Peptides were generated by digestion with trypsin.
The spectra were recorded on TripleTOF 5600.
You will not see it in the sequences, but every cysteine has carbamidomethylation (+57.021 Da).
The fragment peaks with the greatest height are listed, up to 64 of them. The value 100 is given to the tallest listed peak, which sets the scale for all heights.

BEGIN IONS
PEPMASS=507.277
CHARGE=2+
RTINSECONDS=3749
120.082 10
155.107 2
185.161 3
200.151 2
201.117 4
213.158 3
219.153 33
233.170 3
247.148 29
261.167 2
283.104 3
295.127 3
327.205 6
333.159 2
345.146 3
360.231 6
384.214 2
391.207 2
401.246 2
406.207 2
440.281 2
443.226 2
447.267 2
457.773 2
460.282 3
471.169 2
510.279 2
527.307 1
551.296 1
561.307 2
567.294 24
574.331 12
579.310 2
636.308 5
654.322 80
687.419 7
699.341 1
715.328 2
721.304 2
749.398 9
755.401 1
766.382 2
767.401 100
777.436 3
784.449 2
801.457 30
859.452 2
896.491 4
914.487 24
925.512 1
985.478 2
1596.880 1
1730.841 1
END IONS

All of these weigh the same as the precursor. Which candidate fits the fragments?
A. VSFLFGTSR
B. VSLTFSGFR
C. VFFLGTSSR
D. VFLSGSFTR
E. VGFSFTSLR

D, peptide VFLSGSFTR. b and y ions with a match: 3 for A, 2 for B, 3 for C, 7 for D and 1 for E.

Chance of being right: 0.99
Interpreted peaks: 120.082 [Imm-F] | 219.153 [a2] | 247.148 [b2] | 360.231 [b3] | 384.214 [y7++] | 406.207 [y3-NH3] | 447.267 [b4] | 510.279 [y4] | 567.294 [y5] | 636.308 [y6-H2O] | 654.322 [y6] | 749.398 [y7-H2O] | 767.401 [y7] | 914.487 [y8]